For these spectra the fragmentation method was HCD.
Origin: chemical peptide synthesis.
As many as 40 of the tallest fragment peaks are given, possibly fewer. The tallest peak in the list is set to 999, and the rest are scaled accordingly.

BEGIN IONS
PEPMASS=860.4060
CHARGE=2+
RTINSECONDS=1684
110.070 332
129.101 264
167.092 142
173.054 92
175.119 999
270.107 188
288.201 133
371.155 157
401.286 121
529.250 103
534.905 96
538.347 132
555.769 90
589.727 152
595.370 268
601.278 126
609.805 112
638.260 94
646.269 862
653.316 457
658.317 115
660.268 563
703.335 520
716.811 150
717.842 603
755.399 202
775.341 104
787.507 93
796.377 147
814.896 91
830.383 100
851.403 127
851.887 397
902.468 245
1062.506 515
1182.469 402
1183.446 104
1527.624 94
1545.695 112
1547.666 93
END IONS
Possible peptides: {"IGDESRC(cam)FC(cam)GHLLR": "99%"}
PTMs: carbamidomethylation on C7 and carbamidomethylation on C9 | Theoretical neutral mass: 1718.7981 Da | Precursor mass error: -0.4 ppm | Share of listed intensity explained: 63%
Annotation: y1 = 175.119, y2 = 288.201, y3 = 401.286, y4 = 538.347, y5 = 595.370, y6 = 755.399, y7 = 902.468, y8 = 1062.506, y9^2+ = 609.805, y10^2+ = 653.316, y11^2+ = 717.842, b6 = 658.317, b10 = 1182.469, b11^2+ = 660.268, b12^2+ = 716.811, b13 = 1545.695, parent-H2O^2+ = 851.403, parent-NH3^2+ = 851.887, internal GD = 173.054, H immonium = 110.070